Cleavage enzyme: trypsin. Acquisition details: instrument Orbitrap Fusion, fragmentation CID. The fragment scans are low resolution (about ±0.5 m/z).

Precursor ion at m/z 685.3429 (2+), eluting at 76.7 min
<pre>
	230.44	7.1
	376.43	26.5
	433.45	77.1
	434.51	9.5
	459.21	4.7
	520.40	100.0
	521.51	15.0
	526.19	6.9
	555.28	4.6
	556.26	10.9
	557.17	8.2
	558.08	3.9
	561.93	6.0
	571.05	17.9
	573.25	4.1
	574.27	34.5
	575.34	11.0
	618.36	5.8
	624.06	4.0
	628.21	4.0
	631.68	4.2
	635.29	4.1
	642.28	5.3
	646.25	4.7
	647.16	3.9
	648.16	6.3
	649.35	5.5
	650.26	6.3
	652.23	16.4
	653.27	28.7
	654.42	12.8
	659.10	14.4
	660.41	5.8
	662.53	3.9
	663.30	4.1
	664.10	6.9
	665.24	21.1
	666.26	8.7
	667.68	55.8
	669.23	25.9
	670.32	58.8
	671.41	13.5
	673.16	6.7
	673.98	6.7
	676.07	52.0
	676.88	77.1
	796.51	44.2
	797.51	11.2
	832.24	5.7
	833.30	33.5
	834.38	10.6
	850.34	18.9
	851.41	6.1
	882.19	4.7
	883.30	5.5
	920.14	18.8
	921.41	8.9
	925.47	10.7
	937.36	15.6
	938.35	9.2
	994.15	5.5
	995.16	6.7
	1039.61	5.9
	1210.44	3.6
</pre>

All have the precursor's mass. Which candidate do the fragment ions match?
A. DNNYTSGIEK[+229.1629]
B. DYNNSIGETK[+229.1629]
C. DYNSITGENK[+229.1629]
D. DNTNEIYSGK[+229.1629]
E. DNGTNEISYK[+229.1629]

Choice D, DNTNEIYSGK[+229.1629]. b and y ions with a match: 6 for A, 4 for B, 4 for C, 13 for D and 7 for E.

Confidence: 99%
Ion assignments: y1 = 376.43 | y2 = 433.45 | y2 iso1 = 434.51 | y3 = 520.40 | y3 iso1 = 521.51 | b5-H2O = 556.26 | y8++ = 571.05 | b5 = 574.27 | b5 iso1 = 575.34 | b6-H2O = 669.23 | b6-NH3 = 670.32 | b6-NH3 iso1 = 671.41 | precursor-H2O++ = 676.07 | y5 = 796.51 | y5 iso1 = 797.51 | b7-NH3 = 833.30 | b7-NH3 iso1 = 834.38 | b7 = 850.34 | b7 iso1 = 851.41 | y6 = 925.47 | b8 = 937.36 | b8 iso1 = 938.35 | y7 = 1039.61